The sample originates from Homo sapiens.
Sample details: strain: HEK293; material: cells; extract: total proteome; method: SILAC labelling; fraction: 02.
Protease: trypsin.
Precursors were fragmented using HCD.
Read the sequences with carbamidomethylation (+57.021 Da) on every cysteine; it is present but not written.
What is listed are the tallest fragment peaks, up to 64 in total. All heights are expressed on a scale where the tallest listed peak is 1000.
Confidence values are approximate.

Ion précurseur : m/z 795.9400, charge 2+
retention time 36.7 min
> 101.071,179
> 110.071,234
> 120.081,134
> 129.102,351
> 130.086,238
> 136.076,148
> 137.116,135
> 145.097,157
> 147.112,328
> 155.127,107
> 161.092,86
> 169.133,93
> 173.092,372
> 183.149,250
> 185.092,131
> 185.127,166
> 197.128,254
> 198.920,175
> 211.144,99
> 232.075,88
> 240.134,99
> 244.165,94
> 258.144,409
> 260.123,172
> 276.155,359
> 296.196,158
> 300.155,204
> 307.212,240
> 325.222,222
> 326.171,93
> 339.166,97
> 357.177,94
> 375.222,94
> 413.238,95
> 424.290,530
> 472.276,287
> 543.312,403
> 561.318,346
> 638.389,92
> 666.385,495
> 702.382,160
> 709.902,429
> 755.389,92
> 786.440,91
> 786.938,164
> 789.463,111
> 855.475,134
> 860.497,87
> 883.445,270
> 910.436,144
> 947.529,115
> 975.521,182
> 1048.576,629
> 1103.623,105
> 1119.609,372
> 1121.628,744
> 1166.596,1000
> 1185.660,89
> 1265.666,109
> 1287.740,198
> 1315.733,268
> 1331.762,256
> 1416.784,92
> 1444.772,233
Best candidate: TASPLPLRPDAPVEK
Confidence: good, 90%
Alternatives: none in contention
Elemental formula: C71H119N19O22; Precursor mass error: -7.7 ppm; Bond coverage: 10 of 14; Protein match: Chromodomain-helicase-DNA-binding protein 8 (CHD8, Q9HCK8); Taxon: Homo sapiens; Precursor neutral mass: 1589.865 Da; Order not shown by the fragments: T1-A2, P6-R8, P9-D10
Peak labels: y(1)-H2O (129.102), y(1)-NH3 (130.086), a(2) (145.097), y(1) (147.112), PV-CO internal (169.133), b(2) (173.092), PL-CO internal (183.149), SP internal (185.092), PV internal (197.128), PL internal (211.144), y(2)-H2O (258.144), b(3) (260.123), y(2) (276.155), PVE internal (326.171), b(4)-H2O (339.166), b(4) (357.177), y(3) (375.222), y(4) (472.276), y(5) (543.312), y(10)++ (561.318), y(12)++ (666.385), y(13)++ (709.902), y(7) (755.389), precursor-H2O++ (786.938), b(10) (1048.576), y(10)-H2O (1103.623), b(11) (1119.609), y(10) (1121.628), a(13) (1287.740), b(13) (1315.733), y(12) (1331.762), a(14) (1416.784), b(14) (1444.772)
Probable second peptide in the scan: KPVVPSVPMASPAPGR (2+, m/z 795.44): b(3) (325.222), b(4) (424.290), y(9) (883.445), y(12) (1166.596), y(13) (1265.666)